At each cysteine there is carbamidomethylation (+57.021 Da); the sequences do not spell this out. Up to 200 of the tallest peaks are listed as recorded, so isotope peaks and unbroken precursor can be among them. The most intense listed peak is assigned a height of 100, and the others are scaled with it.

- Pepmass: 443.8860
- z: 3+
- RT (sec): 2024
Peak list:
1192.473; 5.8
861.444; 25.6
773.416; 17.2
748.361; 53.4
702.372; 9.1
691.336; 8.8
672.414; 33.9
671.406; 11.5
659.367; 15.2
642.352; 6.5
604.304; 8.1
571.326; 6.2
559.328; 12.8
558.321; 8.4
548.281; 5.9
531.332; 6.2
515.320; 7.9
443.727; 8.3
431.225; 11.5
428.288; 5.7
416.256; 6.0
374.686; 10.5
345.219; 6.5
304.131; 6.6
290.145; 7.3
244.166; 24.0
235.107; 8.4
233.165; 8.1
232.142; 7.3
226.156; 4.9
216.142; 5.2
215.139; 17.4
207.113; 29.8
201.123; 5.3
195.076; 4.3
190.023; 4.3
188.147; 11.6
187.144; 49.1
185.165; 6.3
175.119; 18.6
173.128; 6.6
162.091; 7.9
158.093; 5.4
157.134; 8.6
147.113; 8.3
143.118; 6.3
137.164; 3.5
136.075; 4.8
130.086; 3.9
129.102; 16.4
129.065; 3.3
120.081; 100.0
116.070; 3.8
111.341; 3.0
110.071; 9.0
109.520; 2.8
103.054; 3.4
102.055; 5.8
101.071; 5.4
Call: FSSFLGSGKEDR - 99%
Modifications: none
Chemical formula: C58H88N16O20
Calculated monoisotopic mass: 1328.6361 Da
Error: +0.1 ppm
Cleavages seen: 7 of 11
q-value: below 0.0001
From protein: Tetratricopeptide repeat-containing protein (TGME49_287480, S8GH21)
Residues whose order the peaks leave open: F1-S2, S3-F4, G8-E10
What each peak is: y1 at 175.119; y2 at 290.145; y5 at 604.304; y6 at 691.336; y7 at 748.361; y7²⁺ at 374.686; y8 at 861.444; y8²⁺ at 431.225; y10²⁺ at 548.281; b2 at 235.107; y1-NH3 at 158.093; b3-H2O at 304.131; a2 at 207.113; immonium E at 102.055; immonium F at 120.081

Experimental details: Source organism: Toxoplasma gondii ME49. Recorded for this sample: strain: ME49; extract: in-gel tryptic digest. The proteins underwent trypsin digestion. Source instrument: Orbitrap Eclipse.